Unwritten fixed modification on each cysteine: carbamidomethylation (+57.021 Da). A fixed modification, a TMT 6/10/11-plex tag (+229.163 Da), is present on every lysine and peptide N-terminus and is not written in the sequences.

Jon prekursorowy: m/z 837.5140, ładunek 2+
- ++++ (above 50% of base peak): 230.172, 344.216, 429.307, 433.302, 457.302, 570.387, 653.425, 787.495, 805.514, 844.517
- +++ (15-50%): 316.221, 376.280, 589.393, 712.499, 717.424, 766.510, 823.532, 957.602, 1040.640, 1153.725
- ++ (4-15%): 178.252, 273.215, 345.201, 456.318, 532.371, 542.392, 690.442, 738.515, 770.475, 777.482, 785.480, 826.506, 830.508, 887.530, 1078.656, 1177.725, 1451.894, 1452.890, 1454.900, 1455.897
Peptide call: NILM[Oxidation]IGPTGVGK [0.99]
Formula: C69[13C]8H134N16[15N]2O20S
Theoretical neutral mass: 1672.9952 Da
Error: +10.9 ppm
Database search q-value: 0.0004
Measured neutral mass: 1673.013 Da
Stretches of unproven order: none
Matched peaks: 844.517: y7; 344.216: b1; 570.387: b3; 457.302: b2; 653.425: b4-CH4SO; 805.514: precursor-CH4SO^2+; 230.172: intact tag; 429.307: a2; 433.302: y2; 787.495: y6; 1040.640: y9-CH4SO; 589.393: y4; 957.602: y8; 717.424: b4; 1153.725: y10-CH4SO; 766.510: b5-CH4SO; 823.532: b6-CH4SO; 316.221: a1; 376.280: y1; 542.392: a3; 532.371: y3; 690.442: y5; 830.508: b5; 826.506: y7-H2O; 1078.656: b9-CH4SO; 770.475: y6-NH3; 1177.725: b10-CH4SO; 887.530: b6

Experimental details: Species of origin: Desulfitobacterium hafniense DCB-2. Conditions of this sample: strain: DCB-2; material: cells; extract: OFF-Gel peptide fraction; fraction: 12. The enzyme used for digestion was trypsin. Instrument: Orbitrap Fusion Lumos; fragmentation: HCD.